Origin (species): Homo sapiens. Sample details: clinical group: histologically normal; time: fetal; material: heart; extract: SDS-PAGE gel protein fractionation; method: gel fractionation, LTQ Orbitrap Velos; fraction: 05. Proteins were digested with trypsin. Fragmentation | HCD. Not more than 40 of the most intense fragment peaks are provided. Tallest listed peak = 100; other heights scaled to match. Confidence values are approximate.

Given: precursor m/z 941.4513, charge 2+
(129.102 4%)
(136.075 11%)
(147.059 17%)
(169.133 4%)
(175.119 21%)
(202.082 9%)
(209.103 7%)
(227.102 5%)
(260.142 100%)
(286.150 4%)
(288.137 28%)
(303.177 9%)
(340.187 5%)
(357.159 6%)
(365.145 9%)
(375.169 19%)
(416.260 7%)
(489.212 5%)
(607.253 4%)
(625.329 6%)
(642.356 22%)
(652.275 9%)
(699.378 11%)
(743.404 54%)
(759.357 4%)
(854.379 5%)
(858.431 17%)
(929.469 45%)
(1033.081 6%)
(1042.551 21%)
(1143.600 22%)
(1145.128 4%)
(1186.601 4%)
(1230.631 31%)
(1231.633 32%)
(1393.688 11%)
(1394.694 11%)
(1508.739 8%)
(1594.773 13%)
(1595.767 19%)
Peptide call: [+43.0058]-MLSNYSTIADTPEIQR
Est. probability: 99%
Alternatives: nothing close
Modified residues: carbamylation on the N-terminus; Formula: C79H128N22O29S; Calculated mass: 1880.8938 Da; Stretches of unproven order: M1-L2, P12-E13
Assigned peaks: 136.08 = imm. Y, 147.06 = a1, 175.12 = y1, 202.08 = int. SN, 227.10 = int. PE, 260.14 = a2, 286.15 = y2-NH3, 288.14 = b2, 303.18 = y2, 340.19 = int. PEI, 357.16 = b3-H2O, 365.15 = int. SNY, 375.17 = b3, 416.26 = y3, 489.21 = b4, 625.33 = y5-NH3, 642.36 = y5, 652.28 = b5, 743.40 = y6, 858.43 = y7, 929.47 = y8, 1042.55 = y9, 1143.60 = y10, 1230.63 = y11, 1231.63 = y11 M+1, 1393.69 = y12, 1394.69 = y12 M+1, 1594.77 = y14, 1595.77 = y14 M+1